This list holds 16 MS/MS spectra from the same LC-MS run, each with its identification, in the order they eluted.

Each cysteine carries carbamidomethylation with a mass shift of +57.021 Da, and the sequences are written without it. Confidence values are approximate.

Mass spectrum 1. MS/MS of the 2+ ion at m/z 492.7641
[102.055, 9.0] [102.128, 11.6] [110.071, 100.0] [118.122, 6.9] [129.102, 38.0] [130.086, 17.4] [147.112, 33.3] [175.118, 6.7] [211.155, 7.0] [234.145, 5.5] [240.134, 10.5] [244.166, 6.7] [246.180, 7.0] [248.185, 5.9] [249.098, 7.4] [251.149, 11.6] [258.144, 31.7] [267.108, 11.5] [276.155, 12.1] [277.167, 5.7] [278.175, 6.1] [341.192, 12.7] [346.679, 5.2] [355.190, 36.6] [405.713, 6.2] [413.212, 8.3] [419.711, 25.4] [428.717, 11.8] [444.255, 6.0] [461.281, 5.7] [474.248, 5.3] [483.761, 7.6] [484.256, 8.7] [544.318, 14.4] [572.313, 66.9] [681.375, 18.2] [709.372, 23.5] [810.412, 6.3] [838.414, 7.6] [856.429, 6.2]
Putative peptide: RVSTQHEK (high, 95%)
Molecular formula: C40H69N15O14
Error: -1.2 ppm
Explained intensity: 77%
Bonds covered: 4 of 7
Neutral mass: 983.514 Da
Peak identities: {"immonium E": 102.055, "immonium H": 110.071, "y1-18": 129.102, "y1-17": 130.086, "y1": 147.112, "internal-HE-18": 249.098, "y2-18": 258.144, "internal-HE": 267.108, "y2": 276.155, "b6-17^2+": 346.679, "b6^2+": 355.190, "y3": 413.212, "b7^2+": 419.711, "b4": 444.255, "p-18^2+": 483.761, "a5": 544.318, "b5": 572.313, "a6": 681.375, "b6": 709.372, "y7-18": 810.412, "b7": 838.414}

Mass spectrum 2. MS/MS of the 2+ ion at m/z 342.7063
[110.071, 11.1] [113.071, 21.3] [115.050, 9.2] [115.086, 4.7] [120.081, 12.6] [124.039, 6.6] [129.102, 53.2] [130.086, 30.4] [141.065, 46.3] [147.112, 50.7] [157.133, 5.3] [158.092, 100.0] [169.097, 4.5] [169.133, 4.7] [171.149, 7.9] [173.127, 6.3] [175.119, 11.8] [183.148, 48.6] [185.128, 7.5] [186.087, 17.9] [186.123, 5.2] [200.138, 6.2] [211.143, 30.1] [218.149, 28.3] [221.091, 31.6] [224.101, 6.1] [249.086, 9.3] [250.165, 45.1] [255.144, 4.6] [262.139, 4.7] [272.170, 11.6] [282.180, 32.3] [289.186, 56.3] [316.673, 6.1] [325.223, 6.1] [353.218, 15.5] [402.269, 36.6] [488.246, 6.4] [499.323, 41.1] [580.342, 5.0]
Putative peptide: NAPIAAK (very high, 98%)
Molecular formula: C30H53N9O9
Error: +2.1 ppm
Explained intensity: 72%
Bonds covered: 5 of 6
Neutral mass: 683.398 Da
Peak identities: {"y1-18": 129.102, "y1-17": 130.086, "y1": 147.112, "internal-IA-28": 157.133, "a2": 158.092, "internal-AP": 169.097, "internal-PI-28": 183.148, "internal-IA": 185.128, "b2": 186.087, "y2-18": 200.138, "internal-PI": 211.143, "y2": 218.149, "y5^2+": 250.165, "a3": 255.144, "internal-API": 282.180, "y3": 289.186, "internal-APIA": 353.218, "y4": 402.269, "y5": 499.323}

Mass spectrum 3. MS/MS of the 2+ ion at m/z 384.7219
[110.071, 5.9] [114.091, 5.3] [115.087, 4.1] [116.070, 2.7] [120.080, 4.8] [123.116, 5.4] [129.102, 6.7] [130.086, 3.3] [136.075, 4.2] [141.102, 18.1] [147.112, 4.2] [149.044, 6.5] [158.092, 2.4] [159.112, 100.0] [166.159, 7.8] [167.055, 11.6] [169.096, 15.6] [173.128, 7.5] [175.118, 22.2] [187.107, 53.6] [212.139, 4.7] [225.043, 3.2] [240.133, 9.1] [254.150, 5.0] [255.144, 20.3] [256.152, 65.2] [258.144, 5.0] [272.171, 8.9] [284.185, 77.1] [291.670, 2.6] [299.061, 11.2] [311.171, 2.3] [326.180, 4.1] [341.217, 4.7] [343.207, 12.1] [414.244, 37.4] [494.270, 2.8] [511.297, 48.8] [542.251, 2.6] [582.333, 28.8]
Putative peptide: SVAPAAPR (very high, 99%)
Molecular formula: C33H57N11O10
Error: +0.3 ppm
Explained intensity: 68%
Bonds covered: 6 of 7
Neutral mass: 767.429 Da
Peak identities: {"y1-17": 158.092, "a2": 159.112, "b2-18": 169.096, "y1": 175.118, "b2": 187.107, "b3-18": 240.133, "y2-17": 255.144, "y5^2+": 256.152, "b3": 258.144, "y2": 272.171, "y6^2+": 291.670, "internal-APAA": 311.171, "y3-17": 326.180, "y3": 343.207, "y4": 414.244, "y5-17": 494.270, "y5": 511.297, "y6": 582.333}

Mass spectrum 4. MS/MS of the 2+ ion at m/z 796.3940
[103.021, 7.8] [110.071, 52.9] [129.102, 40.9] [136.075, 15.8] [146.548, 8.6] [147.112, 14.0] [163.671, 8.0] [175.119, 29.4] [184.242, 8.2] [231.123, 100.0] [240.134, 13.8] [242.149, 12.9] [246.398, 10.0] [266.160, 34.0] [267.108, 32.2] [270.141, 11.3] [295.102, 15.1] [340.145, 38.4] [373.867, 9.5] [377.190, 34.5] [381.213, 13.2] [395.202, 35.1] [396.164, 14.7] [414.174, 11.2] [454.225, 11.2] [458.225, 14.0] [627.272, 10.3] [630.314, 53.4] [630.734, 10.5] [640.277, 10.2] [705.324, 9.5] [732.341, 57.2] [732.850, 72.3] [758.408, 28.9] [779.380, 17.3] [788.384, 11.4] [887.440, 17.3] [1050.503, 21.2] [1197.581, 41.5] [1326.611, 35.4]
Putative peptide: KHEFYEKPTQER (very high, 99%)
Molecular formula: C71H106N20O22
Error: -3.5 ppm
Explained intensity: 53%
Bonds covered: 8 of 11
Neutral mass: 1590.773 Da
Peak identities: {"immonium H": 110.071, "immonium Y": 136.075, "y1": 175.119, "b2": 266.160, "internal-HE": 267.108, "b3-18": 377.190, "b3": 395.202, "internal-HEF-18": 396.164, "internal-HEF": 414.174, "y5": 630.314, "b5": 705.324, "y11^2+": 732.341, "y6": 758.408, "y7": 887.440, "y8": 1050.503, "y9": 1197.581, "y10": 1326.611}

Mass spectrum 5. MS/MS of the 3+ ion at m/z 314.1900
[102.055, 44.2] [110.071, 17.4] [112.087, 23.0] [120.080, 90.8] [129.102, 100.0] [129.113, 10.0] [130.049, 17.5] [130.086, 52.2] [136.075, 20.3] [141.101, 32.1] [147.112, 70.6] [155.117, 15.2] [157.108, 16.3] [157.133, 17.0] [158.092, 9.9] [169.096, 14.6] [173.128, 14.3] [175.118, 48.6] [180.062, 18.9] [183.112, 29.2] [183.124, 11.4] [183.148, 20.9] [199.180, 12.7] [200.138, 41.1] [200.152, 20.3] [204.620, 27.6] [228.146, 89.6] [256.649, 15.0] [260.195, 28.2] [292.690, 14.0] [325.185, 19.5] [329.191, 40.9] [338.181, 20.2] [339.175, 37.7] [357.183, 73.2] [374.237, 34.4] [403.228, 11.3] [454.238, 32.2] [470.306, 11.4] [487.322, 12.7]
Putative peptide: RAEPINLK (very high, 99%)
Molecular formula: C41H73N13O12
Error: -2.1 ppm
Explained intensity: 57%
Bonds covered: 6 of 7
Neutral mass: 939.548 Da
Peak identities: {"immonium E": 102.055, "immonium R-17": 112.087, "y1-18": 129.102, "a1": 129.113, "y1-17": 130.086, "y1": 147.112, "a2": 200.152, "b2": 228.146, "y2": 260.195, "y5^2+": 292.690, "internal-PIN": 325.185, "a3": 329.191, "b3-18": 339.175, "b3": 357.183, "y3": 374.237, "b4": 454.238, "y4": 487.322}

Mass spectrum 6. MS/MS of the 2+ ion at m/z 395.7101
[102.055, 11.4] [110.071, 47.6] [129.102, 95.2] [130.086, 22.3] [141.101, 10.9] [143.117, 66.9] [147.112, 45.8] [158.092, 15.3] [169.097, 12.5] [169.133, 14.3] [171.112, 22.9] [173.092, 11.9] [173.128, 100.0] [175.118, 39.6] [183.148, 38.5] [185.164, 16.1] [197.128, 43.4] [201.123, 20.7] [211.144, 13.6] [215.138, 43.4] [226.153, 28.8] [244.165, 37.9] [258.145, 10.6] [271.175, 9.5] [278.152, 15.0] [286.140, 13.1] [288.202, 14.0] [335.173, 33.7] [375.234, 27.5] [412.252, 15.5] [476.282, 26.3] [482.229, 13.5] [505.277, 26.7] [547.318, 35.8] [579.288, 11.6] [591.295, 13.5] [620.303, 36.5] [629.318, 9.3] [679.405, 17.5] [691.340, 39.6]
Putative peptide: VADGLGMK (very high, 99%)
Molecular formula: C33H59N9O11S
Error: +0.2 ppm
Explained intensity: 38%
Bonds covered: 6 of 7
Neutral mass: 789.406 Da
Peak identities: {"y1-18": 129.102, "y1-17": 130.086, "a2": 143.117, "y1": 147.112, "b2": 171.112, "a3": 258.145, "y2": 278.152, "b3": 286.140, "y3": 335.173, "y5": 505.277, "y6": 620.303, "y7": 691.340}

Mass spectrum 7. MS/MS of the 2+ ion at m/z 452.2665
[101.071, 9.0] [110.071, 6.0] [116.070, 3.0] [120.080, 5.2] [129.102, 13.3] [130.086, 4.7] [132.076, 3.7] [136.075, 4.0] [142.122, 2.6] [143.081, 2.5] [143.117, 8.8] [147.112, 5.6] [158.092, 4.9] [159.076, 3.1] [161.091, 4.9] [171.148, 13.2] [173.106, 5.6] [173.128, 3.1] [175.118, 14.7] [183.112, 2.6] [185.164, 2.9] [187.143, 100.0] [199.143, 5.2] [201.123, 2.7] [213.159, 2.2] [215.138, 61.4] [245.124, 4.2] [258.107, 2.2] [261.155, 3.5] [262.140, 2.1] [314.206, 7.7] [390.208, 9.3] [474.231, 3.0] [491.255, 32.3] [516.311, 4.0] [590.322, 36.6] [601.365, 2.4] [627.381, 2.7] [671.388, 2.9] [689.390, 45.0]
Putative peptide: TLVVTGASR (very high, 99%)
Molecular formula: C38H70N12O13
Error: -0.1 ppm
Explained intensity: 78%
Bonds covered: 5 of 8
Neutral mass: 902.518 Da
Peak identities: {"y1-17": 158.092, "internal-TG": 159.076, "internal-VV-28": 171.148, "internal-VT-28": 173.128, "y1": 175.118, "internal-VT-18": 183.112, "internal-LV-28": 185.164, "a2": 187.143, "internal-VV": 199.143, "internal-VT": 201.123, "internal-LV": 213.159, "b2": 215.138, "y2-17": 245.124, "b3": 314.206, "y4": 390.208, "y5-17": 474.231, "y5": 491.255, "y6": 590.322, "y7": 689.390}

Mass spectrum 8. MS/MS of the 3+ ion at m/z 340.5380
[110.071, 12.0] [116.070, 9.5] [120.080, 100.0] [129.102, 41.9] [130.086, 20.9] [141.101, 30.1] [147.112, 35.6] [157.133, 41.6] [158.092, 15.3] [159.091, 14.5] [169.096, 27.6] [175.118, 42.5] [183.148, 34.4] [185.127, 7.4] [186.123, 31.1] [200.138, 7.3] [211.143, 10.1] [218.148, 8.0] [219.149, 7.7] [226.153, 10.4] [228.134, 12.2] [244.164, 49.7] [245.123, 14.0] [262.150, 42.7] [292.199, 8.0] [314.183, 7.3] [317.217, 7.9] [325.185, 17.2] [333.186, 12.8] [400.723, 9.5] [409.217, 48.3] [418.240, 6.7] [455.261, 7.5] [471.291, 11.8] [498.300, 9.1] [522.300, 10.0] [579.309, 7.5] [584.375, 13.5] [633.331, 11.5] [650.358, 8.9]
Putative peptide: KAK(ac)QISFR (high, 95%)
Molecular formula: C46H78N14O12
Error: -0.2 ppm
Explained intensity: 31%
Bonds covered: 5 of 7
Neutral mass: 1018.592 Da
Peak identities: {"immonium F": 120.080, "y1-17": 158.092, "y1": 175.118, "b2": 200.138, "y3": 409.217, "b4": 498.300, "y4": 522.300, "y5-17": 633.331, "y5": 650.358}

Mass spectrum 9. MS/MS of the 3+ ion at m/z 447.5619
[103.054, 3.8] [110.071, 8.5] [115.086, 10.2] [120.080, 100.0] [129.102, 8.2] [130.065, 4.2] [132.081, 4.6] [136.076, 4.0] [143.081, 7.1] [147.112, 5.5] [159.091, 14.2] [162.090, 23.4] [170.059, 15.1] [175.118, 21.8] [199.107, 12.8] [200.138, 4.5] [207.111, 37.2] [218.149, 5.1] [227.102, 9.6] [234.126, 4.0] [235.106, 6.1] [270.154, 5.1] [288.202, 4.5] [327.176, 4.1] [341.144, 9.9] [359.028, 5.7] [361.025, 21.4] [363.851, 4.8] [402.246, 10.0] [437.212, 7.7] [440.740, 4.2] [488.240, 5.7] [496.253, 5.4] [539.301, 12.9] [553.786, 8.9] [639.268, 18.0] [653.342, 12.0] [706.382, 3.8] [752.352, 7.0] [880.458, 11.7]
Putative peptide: FSPENLNHNIR (very high, 99%)
Molecular formula: C58H89N19O18
Error: +0.4 ppm
Explained intensity: 60%
Bonds covered: 7 of 10
Neutral mass: 1339.664 Da
Peak identities: {"immonium H": 110.071, "immonium F": 120.080, "y1": 175.118, "internal-PE-28": 199.107, "a2": 207.111, "internal-PE": 227.102, "b2": 235.106, "y4^2+": 270.154, "y2": 288.202, "y5^2+": 327.176, "internal-PEN": 341.144, "y3": 402.246, "y7^2+": 440.740, "y8-18^2+": 496.253, "y4": 539.301, "y9^2+": 553.786, "y5": 653.342, "y7": 880.458}

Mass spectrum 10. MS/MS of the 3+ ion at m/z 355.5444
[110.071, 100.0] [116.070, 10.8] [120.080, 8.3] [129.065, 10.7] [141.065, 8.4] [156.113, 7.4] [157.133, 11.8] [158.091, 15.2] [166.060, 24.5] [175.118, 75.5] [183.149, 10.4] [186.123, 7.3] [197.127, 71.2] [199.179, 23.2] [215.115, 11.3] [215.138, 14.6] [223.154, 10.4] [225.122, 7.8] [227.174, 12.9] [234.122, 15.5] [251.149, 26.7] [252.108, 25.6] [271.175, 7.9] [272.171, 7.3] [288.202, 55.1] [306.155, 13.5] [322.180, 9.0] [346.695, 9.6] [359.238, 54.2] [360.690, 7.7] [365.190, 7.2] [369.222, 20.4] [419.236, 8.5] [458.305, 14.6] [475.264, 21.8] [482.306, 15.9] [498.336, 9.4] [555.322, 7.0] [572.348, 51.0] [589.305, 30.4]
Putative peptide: ELIHNVALR (very high, 99%)
Molecular formula: C47H81N15O13
Error: -2.3 ppm
Explained intensity: 66%
Bonds covered: 5 of 8
Neutral mass: 1063.611 Da
Peak identities: {"immonium H": 110.071, "y1-17": 158.091, "y1": 175.118, "internal-LI-28": 199.179, "a2": 215.138, "internal-IH-28": 223.154, "b2-18": 225.122, "internal-LI": 227.174, "internal-IH": 251.149, "internal-HN": 252.108, "y2-17": 271.175, "y2": 288.202, "y6-17^2+": 346.695, "y3": 359.238, "internal-IHN": 365.190, "y4": 458.305, "b4-18": 475.264, "y5-17": 555.322, "y5": 572.348, "b5-18": 589.305}

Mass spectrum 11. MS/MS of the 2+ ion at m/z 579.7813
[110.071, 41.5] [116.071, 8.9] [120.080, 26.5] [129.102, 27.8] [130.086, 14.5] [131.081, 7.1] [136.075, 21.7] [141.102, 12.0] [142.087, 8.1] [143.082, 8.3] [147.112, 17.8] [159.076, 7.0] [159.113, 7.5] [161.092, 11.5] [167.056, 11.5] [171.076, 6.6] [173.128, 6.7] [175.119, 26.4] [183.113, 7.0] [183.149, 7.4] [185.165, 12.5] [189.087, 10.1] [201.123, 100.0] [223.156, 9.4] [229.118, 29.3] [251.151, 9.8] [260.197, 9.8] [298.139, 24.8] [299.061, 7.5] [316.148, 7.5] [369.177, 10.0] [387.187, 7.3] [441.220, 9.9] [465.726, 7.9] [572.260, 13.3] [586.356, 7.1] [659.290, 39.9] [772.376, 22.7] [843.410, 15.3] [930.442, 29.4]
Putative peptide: DLSALSMHER (very high, 99%)
Molecular formula: C47H79N15O17S
Error: -1.6 ppm
Explained intensity: 60%
Bonds covered: 7 of 9
Neutral mass: 1157.548 Da
Peak identities: {"immonium H": 110.071, "internal-SA-28": 131.081, "internal-SA": 159.076, "y1": 175.119, "a2": 201.123, "b2": 229.118, "b3-18": 298.139, "b3": 316.148, "b4-18": 369.177, "b4": 387.187, "y3": 441.220, "y8^2+": 465.726, "y4": 572.260, "y5": 659.290, "y6": 772.376, "y7": 843.410, "y8": 930.442}

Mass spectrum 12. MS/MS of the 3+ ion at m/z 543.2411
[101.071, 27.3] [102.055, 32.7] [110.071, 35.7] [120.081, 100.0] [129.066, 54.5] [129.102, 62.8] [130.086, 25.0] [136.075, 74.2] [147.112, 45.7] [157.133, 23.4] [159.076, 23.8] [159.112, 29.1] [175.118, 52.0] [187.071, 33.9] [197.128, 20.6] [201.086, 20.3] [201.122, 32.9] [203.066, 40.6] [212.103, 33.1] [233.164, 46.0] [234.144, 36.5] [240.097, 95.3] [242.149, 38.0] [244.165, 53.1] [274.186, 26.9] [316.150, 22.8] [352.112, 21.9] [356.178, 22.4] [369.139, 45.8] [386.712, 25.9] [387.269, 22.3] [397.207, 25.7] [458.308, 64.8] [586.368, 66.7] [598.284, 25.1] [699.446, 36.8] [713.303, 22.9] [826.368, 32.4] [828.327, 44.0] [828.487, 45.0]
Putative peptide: SDLQQDLDDSNYSK (very high, 99%)
Molecular formula: C66H102N18O30
Error: +0.3 ppm
Explained intensity: 28%
Bonds covered: 8 of 13
Neutral mass: 1626.701 Da
Peak identities: {"immonium Q": 101.071, "y1-18": 129.102, "y1-17": 130.086, "immonium Y": 136.075, "y1": 147.112, "b2": 203.066, "y2": 234.144, "b3": 316.150, "y3": 397.207, "y5": 598.284, "y6": 713.303, "y7": 828.327}

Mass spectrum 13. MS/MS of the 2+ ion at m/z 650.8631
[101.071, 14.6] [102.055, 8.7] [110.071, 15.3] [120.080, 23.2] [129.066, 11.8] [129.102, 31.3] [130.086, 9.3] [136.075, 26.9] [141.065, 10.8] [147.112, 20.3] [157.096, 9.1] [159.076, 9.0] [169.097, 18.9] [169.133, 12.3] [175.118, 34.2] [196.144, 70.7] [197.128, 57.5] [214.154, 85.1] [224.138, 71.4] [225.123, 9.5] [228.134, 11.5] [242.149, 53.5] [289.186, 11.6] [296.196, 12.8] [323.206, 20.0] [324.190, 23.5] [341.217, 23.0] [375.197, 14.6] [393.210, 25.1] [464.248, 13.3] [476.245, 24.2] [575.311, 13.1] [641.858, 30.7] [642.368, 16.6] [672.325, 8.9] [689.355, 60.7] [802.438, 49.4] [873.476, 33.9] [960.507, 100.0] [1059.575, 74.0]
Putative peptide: QLVSAINVTAER (very high, 99%)
Molecular formula: C55H97N17O19
Error: -2.3 ppm
Explained intensity: 69%
Bonds covered: 9 of 11
Neutral mass: 1299.712 Da
Peak identities: {"a1": 101.071, "immonium E": 102.055, "internal-SA-18": 141.065, "internal-SA": 159.076, "y1": 175.118, "a2": 214.154, "b2-18": 224.138, "b2-17": 225.123, "internal-IN": 228.134, "b2": 242.149, "b3-18": 323.206, "b3-17": 324.190, "b3": 341.217, "y3": 375.197, "y7-17^2+": 393.210, "y4": 476.245, "y5": 575.311, "p-18^2+": 641.858, "y6-17": 672.325, "y6": 689.355, "y7": 802.438, "y8": 873.476, "y9": 960.507, "y10": 1059.575}

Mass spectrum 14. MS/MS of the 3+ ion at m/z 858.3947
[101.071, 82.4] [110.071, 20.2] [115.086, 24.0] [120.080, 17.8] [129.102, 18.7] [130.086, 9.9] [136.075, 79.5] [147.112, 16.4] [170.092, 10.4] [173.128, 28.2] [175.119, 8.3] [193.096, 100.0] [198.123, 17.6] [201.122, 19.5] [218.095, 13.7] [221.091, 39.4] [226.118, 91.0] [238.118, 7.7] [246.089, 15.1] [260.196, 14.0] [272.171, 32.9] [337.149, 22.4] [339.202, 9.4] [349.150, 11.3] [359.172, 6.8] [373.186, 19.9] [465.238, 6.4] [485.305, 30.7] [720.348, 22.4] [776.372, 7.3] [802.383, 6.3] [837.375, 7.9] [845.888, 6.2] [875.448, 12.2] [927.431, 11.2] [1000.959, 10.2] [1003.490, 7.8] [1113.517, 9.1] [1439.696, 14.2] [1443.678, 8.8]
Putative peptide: GYQPQFYSYPMAHQVCMPQLK (high, 90%)
Molecular formula: C117H169N29O31S3
Error: -3.1 ppm
Explained intensity: 72%
Bonds covered: 9 of 20
Neutral mass: 2572.162 Da
Peak identities: {"immonium Q": 101.071, "immonium H": 110.071, "immonium F": 120.080, "y1-18": 129.102, "y1-17": 130.086, "immonium Y": 136.075, "y1": 147.112, "a2": 193.096, "internal-QP-28": 198.123, "b2": 221.091, "internal-QP": 226.118, "y2": 260.196, "internal-PQL": 339.202, "b3": 349.150, "internal-PQF": 373.186, "y4": 485.305, "y12^2+": 720.348, "y6": 776.372, "y7": 875.448, "y8": 1003.490, "y12": 1439.696}

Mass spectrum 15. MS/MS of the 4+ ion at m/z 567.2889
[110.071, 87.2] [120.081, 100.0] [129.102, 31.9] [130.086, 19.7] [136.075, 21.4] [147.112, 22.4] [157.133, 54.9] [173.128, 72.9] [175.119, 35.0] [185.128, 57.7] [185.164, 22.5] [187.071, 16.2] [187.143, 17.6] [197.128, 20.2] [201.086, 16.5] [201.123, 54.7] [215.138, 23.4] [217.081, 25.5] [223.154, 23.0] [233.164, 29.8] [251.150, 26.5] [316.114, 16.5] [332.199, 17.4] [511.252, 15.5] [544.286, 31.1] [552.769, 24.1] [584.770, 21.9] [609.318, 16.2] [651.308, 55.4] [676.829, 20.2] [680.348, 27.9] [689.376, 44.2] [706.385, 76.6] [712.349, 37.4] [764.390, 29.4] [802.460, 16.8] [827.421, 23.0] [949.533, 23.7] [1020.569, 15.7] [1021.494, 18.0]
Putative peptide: LSLTDAEIAAIM(ox)GHEMAHALR (high, 90%)
Molecular formula: C96H160N28O31S2
Error: +0.8 ppm
Explained intensity: 35%
Bonds covered: 7 of 20
Neutral mass: 2265.126 Da
Peak identities: {"immonium H": 110.071, "a2": 173.128, "y1": 175.119, "b2": 201.123, "internal-DAE": 316.114, "y9^2+": 511.252, "y10-64^2+": 552.769, "y10^2+": 584.770, "y12^2+": 676.829, "y13-64^2+": 680.348, "y13^2+": 712.349, "y7": 827.421, "y9": 1021.494}

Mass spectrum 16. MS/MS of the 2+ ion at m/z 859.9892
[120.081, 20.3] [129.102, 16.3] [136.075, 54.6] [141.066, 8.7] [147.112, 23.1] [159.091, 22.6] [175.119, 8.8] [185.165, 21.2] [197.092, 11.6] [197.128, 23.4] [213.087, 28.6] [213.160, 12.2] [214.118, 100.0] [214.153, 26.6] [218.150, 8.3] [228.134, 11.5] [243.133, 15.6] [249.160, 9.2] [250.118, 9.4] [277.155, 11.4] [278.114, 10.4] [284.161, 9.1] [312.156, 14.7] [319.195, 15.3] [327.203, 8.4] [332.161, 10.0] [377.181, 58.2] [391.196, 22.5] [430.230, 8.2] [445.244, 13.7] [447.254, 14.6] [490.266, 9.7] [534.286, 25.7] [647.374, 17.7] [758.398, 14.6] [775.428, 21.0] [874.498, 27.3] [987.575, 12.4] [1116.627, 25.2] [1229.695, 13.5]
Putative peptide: VNYLLELVQLSQTAK (very high, 99%)
Molecular formula: C78H131N19O24
Error: +1.4 ppm
Explained intensity: 76%
Bonds covered: 13 of 14
Neutral mass: 1717.964 Da
Peak identities: {"y1-18": 129.102, "immonium Y": 136.075, "y1": 147.112, "internal-LV-28": 185.165, "b2-17": 197.092, "internal-LV": 213.160, "b2": 214.118, "y2": 218.150, "internal-VQ": 228.134, "internal-LE": 243.133, "internal-YL-28": 249.160, "internal-NY-28": 250.118, "internal-YL": 277.155, "internal-NY": 278.114, "y3": 319.195, "b3": 377.181, "internal-NYL": 391.196, "y4-17": 430.230, "y4": 447.254, "b4": 490.266, "y5": 534.286, "y6": 647.374, "y7-17": 758.398, "y7": 775.428, "y8": 874.498, "y9": 987.575, "y10": 1116.627, "y11": 1229.695}

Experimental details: The digestion used trypsin. These are HCD spectra acquired on Q Exactive.